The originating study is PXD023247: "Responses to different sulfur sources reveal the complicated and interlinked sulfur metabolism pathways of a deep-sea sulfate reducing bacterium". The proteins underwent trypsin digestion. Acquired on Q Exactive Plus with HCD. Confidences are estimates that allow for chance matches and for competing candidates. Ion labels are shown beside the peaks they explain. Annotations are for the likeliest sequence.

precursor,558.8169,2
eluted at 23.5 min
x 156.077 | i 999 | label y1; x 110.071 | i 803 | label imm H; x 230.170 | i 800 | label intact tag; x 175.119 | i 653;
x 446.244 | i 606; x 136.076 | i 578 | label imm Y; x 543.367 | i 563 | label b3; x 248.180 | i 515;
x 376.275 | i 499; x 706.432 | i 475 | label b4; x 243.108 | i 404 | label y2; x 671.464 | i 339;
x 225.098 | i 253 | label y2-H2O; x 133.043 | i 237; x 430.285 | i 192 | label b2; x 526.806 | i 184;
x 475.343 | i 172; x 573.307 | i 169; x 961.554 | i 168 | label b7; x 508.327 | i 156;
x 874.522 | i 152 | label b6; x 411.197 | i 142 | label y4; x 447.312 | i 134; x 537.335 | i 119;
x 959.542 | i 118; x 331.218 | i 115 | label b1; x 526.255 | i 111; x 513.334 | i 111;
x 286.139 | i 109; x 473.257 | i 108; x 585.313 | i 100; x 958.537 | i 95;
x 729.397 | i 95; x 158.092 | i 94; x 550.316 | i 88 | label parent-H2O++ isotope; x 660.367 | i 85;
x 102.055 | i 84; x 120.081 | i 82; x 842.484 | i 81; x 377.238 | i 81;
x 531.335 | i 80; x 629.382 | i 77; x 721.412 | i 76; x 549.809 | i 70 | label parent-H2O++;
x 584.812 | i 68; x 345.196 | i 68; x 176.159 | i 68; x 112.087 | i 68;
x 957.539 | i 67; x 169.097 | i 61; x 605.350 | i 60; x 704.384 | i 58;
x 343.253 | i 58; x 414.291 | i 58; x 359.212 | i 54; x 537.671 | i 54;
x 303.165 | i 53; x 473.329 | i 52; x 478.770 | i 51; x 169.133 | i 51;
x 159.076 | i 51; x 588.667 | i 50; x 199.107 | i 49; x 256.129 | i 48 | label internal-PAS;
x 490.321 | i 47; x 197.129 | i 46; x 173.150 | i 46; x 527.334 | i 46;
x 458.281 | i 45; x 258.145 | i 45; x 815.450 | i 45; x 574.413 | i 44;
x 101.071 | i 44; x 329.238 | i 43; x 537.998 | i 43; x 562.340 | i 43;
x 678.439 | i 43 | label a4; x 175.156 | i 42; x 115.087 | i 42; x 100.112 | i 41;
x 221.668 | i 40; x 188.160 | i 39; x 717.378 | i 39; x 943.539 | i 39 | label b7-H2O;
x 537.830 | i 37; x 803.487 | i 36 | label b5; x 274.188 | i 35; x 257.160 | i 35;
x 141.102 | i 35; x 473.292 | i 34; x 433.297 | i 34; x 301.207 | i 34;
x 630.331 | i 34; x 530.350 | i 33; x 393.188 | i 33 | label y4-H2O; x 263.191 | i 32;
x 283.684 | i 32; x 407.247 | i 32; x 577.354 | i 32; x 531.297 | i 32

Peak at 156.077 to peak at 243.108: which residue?
The observed gap, 87.031, agrees with the residue mass of serine (S), 87.032.

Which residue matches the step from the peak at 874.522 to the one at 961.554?
The observed gap, 87.032, agrees with the residue mass of serine (S), 87.032.

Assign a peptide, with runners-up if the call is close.
1. [+229.1629]-TVIYPASH (99%)

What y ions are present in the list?
y1, y2 and y4.

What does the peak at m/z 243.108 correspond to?
The m/z 243.108 peak is y2, meaning the last 2 residues (SH), charge 1+.